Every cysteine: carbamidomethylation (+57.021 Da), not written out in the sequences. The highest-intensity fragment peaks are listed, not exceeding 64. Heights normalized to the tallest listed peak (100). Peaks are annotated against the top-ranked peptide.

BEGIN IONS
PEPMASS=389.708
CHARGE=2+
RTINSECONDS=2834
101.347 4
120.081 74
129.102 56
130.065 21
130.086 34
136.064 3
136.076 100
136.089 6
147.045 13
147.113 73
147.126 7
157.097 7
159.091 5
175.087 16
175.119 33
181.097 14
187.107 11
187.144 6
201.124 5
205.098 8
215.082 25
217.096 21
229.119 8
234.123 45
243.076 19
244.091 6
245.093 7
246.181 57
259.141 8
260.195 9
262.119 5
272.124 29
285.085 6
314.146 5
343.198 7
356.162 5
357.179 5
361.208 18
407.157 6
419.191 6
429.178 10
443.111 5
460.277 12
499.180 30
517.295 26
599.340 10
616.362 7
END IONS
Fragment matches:
147.113  y1
246.181  y2
361.208  y3
460.277  y4
517.295  y5
262.119  b2
129.102  y1-H2O
130.086  y1-NH3
343.198  y3-H2O
245.093  b2-NH3
234.123  a2
157.097  internal GV
205.098  internal FG
272.124  internal GVD
419.191  internal FGVD
120.081  immonium F
Best hit: NFGVDVK
Confidence: 99%
PTMs: none | Theoretical neutral mass: 777.4021 Da | Share of listed intensity explained: 52% | Backbone bonds with an ion: 5 of 6 | Protein: Uncharacterized protein (fNo16_0008, A0A3G1SVQ1) | Peptide ends: one end was not made by the enzyme | Residues whose order the peaks leave open: N1-F2

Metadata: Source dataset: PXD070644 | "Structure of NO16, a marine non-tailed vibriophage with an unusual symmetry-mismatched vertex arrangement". The study covers Vibrio anguillarum and Elsinorevirus NO16. Conditions of this sample: strain: NO16; material: purified virions; extract: S-Trap trypsin digestion; genome: MH730557. Protein cleavage by trypsin. The peptide ions were fragmented by HCD; the mass spectrometer was Orbitrap Exploris 240.